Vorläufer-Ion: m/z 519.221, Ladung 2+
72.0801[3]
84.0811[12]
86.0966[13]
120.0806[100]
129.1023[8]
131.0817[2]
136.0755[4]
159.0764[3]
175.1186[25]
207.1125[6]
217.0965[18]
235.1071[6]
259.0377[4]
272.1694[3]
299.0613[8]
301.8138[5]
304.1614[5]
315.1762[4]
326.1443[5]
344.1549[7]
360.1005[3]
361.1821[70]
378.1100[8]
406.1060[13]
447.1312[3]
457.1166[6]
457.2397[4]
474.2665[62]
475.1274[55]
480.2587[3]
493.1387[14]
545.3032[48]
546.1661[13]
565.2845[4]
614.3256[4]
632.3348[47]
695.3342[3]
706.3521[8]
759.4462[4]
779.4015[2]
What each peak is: 175.1186 y1 +R; 304.1614 y2 +E; 361.1821 y3 +G; 474.2665 y4 +L; 545.3032 y5 +A; 632.3348 y6 +S; 779.4015 y7 +F; 259.0377 b2 +C(+39.99)D; 406.1060 b3 +F; 493.1387 b4 +S; 344.1549 y3-NH3; 457.2397 y4-NH3; 614.3256 y6-H2O; 475.1274 b4-H2O; 546.1661 b5-H2O; 378.1100 a3; 131.0817 int(SA-CO); 159.0764 int(SA); 207.1125 int(FS-CO); 217.0965 int(FS-H2O); 235.1071 int(FS); 86.0966 imm L/I; 120.0806 imm F
Candidate sequences: {"C(+39.99)DFSALGER": "moderate, 75%"}
Neutral mass: 1036.427 Da

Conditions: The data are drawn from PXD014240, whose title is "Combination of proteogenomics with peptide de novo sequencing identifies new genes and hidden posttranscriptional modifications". Biological source: Sordaria macrospora. Experimental condition: strain: R19027 (wild type); genotype: wild type; genome: PRJNA391581; material: mycelium; time: 7 days; medium: BMM liquid medium; method: trypsin digestion, pH 8. For digestion, trypsin was used.